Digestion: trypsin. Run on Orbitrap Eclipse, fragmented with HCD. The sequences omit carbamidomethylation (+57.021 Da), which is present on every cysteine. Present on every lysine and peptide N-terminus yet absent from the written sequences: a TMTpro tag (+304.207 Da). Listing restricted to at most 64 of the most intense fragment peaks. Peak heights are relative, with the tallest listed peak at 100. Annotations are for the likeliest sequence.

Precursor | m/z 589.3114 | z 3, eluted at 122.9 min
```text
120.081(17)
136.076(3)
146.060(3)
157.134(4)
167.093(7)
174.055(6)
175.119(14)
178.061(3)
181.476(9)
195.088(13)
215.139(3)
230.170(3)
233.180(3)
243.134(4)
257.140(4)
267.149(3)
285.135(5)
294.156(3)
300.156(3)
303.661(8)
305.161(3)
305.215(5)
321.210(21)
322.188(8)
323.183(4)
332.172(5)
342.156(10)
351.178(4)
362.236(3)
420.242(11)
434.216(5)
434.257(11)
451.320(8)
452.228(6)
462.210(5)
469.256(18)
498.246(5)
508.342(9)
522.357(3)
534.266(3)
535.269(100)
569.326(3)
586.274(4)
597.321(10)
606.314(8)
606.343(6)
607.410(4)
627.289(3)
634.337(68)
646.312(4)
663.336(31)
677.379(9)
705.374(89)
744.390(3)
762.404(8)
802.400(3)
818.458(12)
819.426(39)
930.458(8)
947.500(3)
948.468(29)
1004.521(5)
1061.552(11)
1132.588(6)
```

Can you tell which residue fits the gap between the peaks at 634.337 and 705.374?
The gap is 71.037, which matches alanine (A), residue mass 71.037.

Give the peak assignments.
175.12 = y1 +R, 322.19 = y2 +F, 469.26 = y3 +F, 606.31 = y4 +H, 303.66 = y4^2, 663.34 = y5 +G, 332.17 = y5^2, 762.40 = y6 +V, 819.43 = y7 +G, 948.47 = y8 +E, 1061.55 = y9 +L, 1132.59 = y10 +A, 420.24 = b1 +D, 535.27 = b2 +D, 634.34 = b3 +V, 705.37 = b4 +A, 818.46 = b5 +L, 947.50 = b6 +E, 1004.52 = b7 +G, 305.16 = y2-NH3, 452.23 = y3-NH3, 646.31 = y5-NH3, 802.40 = y7-NH3, 930.46 = y8-H2O, 606.34 = a3, 677.38 = a4, 167.09 = int GH-CO, 195.09 = int GH, 215.14 = int LE-CO, 243.13 = int LE, 257.14 = int HF-CO, 285.14 = int HF, 294.16 = int VGH, 300.16 = int LEG, 342.16 = int GHF, 351.18 = int GVGH, 120.08 = Imm-F, 305.22 = cleaved tag

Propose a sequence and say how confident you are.
DDVALEGVGHFFR
Estimated confidence: 99%

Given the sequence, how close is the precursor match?
Compared with the calculated m/z (589.3113), the error amounts to +0.2 ppm.

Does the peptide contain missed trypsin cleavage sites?
Missed cleavages: none.